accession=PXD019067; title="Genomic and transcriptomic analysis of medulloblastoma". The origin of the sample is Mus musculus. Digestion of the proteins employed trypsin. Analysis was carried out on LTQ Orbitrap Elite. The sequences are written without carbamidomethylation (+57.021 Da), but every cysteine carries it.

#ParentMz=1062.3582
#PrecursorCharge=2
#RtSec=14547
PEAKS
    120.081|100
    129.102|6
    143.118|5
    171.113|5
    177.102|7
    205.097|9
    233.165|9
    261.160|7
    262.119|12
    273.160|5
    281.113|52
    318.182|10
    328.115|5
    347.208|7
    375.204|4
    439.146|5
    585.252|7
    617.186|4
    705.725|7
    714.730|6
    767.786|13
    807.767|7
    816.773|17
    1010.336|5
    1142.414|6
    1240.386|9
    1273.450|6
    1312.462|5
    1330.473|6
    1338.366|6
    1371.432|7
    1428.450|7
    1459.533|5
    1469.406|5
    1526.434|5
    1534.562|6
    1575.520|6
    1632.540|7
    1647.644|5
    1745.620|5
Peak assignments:
ion	m/z
y2 +FD	281.11
b10	1338.37
b11 +M	1469.41
b12 +G	1526.43
b5-H3PO4	585.25
b8-H3PO4	1010.34
b10-H3PO4	1240.39
b11-H3PO4	1371.43
b12-H3PO4	1428.45
b12-H3PO4 2+	714.73
b13-H3PO4	1575.52
b14-H3PO4	1632.54
b14-H3PO4 2+	816.77
b15-H3PO4	1745.62
int(GL-CO)	143.12
int(GL)	171.11
int(GF-CO)	177.10
int(GF)	205.10
int(LF-CO)	233.17
int(LF)	261.16
int(GFG)	262.12
int(FGL)	318.18
int(GFGL)	375.20
imm F	120.08
Possible sequences:
- KEES(+79.97)EES(+79.97)EDDMGFGLFD: secure, 99%
Modifications: phosphorylation on S4 and phosphorylation on S7; Molecular formula: C82H120N18O42P2S; Theoretical neutral mass: 2122.7003 Da; Precursor mass error: +0.7 ppm; Explained intensity: 76%; Species: Mus musculus; Measured neutral mass: 2122.702 Da